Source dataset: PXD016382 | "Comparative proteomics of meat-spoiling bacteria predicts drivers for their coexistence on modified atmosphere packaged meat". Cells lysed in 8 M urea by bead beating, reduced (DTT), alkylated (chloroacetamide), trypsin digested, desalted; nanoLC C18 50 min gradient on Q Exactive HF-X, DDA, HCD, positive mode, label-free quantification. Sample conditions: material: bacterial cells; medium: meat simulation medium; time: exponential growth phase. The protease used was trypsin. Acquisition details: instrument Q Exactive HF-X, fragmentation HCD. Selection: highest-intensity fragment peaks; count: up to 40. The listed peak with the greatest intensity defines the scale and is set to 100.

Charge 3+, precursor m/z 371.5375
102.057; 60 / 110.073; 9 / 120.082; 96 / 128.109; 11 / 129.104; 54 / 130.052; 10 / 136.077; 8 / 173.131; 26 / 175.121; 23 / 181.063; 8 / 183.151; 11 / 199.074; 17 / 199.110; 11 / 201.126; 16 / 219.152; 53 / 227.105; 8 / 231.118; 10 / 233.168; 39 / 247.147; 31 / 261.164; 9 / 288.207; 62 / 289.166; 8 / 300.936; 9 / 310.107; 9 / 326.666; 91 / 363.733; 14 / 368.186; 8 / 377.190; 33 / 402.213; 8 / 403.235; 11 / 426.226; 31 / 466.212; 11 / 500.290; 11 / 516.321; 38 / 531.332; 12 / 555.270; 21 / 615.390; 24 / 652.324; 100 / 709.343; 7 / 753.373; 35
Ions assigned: 175.121 [y1+], 289.166 [y2+], 426.226 [y3+], 555.270 [y4+], 652.324 [y5+], 326.666 [y5++], 753.373 [y6+], 377.190 [y6++], 261.164 [b2+], 368.186 [y6-H2O++], 233.168 [a2+], 173.131 [int VT-CO], 199.110 [int TP], 201.126 [int VT], 219.152 [int FV-CO], 227.105 [int PE], 247.147 [int FV], 102.057 [imm(E)], 110.073 [imm(H)], 120.082 [imm(F)]
Rank 1: IFVTPEHNR
Probability: 99%
PTMs: none
Theoretical neutral mass: 1111.5774 Da
Matched intensity: 67%
Cleavages seen: 7 of 8
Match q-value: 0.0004
Precursor neutral mass: 1111.591 Da
Peptide ends: one end was not made by the enzyme
Order not fixed by the main ion series: I1-F2